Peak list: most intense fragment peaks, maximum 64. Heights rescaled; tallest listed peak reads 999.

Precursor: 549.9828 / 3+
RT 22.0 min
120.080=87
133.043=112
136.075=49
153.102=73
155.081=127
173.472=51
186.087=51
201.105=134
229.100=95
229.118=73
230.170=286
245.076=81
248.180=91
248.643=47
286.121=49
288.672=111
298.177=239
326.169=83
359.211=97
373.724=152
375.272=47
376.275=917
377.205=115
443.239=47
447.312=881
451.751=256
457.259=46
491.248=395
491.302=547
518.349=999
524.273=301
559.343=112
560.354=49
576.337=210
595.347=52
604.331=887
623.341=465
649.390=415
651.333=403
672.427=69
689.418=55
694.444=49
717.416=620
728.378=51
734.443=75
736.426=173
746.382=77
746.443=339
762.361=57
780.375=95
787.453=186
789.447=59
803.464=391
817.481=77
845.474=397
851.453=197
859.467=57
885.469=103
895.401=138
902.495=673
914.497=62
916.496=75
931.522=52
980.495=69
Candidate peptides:
1. [+229.1629]-TC[+57.0215]ILQGPMAAK[+229.1629] [confident, 99%]
Chemical formula: C66[13C]8H128N16[15N]2O19S2
Monoisotopic mass: 1646.9254 Da
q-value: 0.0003
Organism: Chaetomium thermophilum
Order not shown by the fragments: T1-C2
Explained peaks:
120.080=87 n/a
133.043=112 imm. C(cam)
136.075=49 n/a
153.102=73 n/a
155.081=127 int. GP
173.472=51 n/a
186.087=51 int. QG
201.105=134 int. PM-CO
229.100=95 int. PM
229.118=73 n/a
230.170=286 whole tag
245.076=81 n/a
248.180=91 n/a
248.643=47 n/a
286.121=49 int. GPM
288.672=111 n/a
298.177=239 n/a
326.169=83 n/a
359.211=97 n/a
373.724=152 y5^2
375.272=47 n/a
376.275=917 y1
377.205=115 n/a
443.239=47 n/a
447.312=881 y2
451.751=256 n/a
457.259=46 n/a
491.248=395 b2
491.302=547 n/a
518.349=999 y3
524.273=301 n/a
559.343=112 n/a
560.354=49 n/a
576.337=210 a3
595.347=52 n/a
604.331=887 b3
623.341=465 n/a
649.390=415 y4
651.333=403 n/a
672.427=69 n/a
689.418=55 a4
694.444=49 n/a
717.416=620 b4
728.378=51 n/a
734.443=75 n/a
736.426=173 n/a
746.382=77 n/a
746.443=339 y5
762.361=57 n/a
780.375=95 n/a
787.453=186 n/a
789.447=59 n/a
803.464=391 y6
817.481=77 a5
845.474=397 b5
851.453=197 n/a
859.467=57 n/a
885.469=103 b6-NH3
895.401=138 n/a
902.495=673 b6
914.497=62 y7-NH3
916.496=75 n/a
931.522=52 y7
980.495=69 n/a

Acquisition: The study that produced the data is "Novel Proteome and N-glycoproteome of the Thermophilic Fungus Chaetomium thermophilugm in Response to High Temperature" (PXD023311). The sample derives from Thermochaetoides thermophila. Conditions of this sample: strain: CGMCC 3.17990; material: mycelium; medium: CCM medium; time: 3 days growth; temperature: 30, 50 and 55 °C mixed in one TMT set; fraction: 8. The digestion used trypsin. Which instrument and fragmentation? Q Exactive Plus and HCD.